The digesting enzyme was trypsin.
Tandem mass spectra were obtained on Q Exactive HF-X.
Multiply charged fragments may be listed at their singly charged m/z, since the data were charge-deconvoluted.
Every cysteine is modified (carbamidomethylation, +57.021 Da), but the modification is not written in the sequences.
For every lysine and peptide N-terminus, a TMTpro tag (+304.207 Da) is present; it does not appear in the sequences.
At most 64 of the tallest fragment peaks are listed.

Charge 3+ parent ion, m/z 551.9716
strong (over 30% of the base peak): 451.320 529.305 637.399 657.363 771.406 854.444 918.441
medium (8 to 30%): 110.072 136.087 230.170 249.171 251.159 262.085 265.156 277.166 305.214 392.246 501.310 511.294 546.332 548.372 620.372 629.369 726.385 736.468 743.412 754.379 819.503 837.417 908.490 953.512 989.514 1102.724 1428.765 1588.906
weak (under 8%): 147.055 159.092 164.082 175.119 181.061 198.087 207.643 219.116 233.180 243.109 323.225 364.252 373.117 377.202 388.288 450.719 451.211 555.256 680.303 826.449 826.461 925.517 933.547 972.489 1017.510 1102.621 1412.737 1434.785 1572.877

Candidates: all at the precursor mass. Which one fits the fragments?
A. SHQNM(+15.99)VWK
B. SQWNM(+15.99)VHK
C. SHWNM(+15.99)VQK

Answer: A
Count the b and y ions that match: 10 for A, 2 for B and 4 for C.

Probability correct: 0.99
Identified fragments:
H immonium	110.07
W immonium	159.09
int QN	243.11
int NM(+15.99)	262.09
b2++	265.16
tag ion	305.21
a1	364.25
b4-H2O++	377.20
b1	392.25
b5-H2O++	450.72
b5-NH3++	451.21
y1	451.32
a2	501.31
b2-H2O	511.29
b2	529.31
y2-NH3	620.37
a3	629.37
y2	637.40
b3	657.36
y3	736.47
a4	743.41
b4-NH3	754.38
b4	771.41
y4-CH4SO	819.50
b5-CH4SO	854.44
b5	918.44
y5-CH4SO	933.55
b6-CH4SO	953.51
a6	989.51
b6	1017.51